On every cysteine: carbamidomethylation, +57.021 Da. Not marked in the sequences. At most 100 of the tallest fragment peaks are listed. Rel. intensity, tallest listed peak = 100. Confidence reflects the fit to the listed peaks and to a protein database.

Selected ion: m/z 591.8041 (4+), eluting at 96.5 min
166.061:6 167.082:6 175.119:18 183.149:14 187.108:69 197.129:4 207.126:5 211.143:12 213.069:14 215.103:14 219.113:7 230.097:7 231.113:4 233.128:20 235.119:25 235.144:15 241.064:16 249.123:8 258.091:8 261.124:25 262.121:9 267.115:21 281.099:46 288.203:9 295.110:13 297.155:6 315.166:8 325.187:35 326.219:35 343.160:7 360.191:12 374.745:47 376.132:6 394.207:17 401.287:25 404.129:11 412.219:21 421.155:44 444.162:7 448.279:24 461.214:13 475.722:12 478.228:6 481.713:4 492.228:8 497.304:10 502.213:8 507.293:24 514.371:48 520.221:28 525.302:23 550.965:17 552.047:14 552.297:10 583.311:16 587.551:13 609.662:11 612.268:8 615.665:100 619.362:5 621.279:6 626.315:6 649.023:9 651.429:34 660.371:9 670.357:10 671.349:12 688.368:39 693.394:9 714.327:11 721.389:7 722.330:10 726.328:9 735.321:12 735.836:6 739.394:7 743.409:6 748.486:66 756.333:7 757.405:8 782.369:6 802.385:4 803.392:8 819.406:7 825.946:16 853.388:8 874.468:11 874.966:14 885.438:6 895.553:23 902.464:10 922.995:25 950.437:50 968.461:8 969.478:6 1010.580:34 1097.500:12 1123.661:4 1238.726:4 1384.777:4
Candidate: CPYVPPHEFNIDFPHLILR (confidence 65%) / CPYVPPHEFNLDFPHLILR (confidence 35%)
Precursor neutral mass: 2363.187 Da
Ion assignments for the leading candidate:
y1	175.12
int(VP)	197.13
int(PH-CO)	207.13
a2	230.10
int(PY-CO)	233.13
int(PH)	235.12
b2	258.09
int(PY)	261.12
int(FN)	262.12
y2	288.20
y5++	326.22
int(NID)	343.16
int(PYV)	360.19
y6++	374.75
y3	401.29
b3	421.16
y7++	448.28
int(PPHE)	461.21
b8-H2O++	481.71
a4	492.23
b4-H2O	502.21
y4	514.37
b4	520.22
y13+++	550.97
y14+++	583.31
precursor-NH3++++	587.55
b10-H2O++	612.27
y15+++	615.67
y10++	619.36
b10++	621.28
y5	651.43
b6	714.33
int(PPHEFN)	722.33
b12-H2O++	726.33
y6	748.49
y12++	757.41
y13++	825.95
y14++	874.47
y14++ iso1	874.97
y7	895.55
y15++	923.00
y8	1010.58
y9	1123.66
y11	1384.78

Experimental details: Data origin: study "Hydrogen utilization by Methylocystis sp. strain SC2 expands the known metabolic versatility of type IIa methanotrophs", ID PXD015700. The sample material stems from Methylocystis hydrogenophila. Cell pellets lysed by sonication in 2% sodium deoxycholate with TCEP at 95 °C, alkylated with iodoacetamide, digested with LysC and trypsin, SDC removed with TFA, C18 desalted; label-free LC-MS/MS on Q Exactive. Experimental condition: strain: SC2; material: cells. enzyme=trypsin. Instrument = Q Exactive.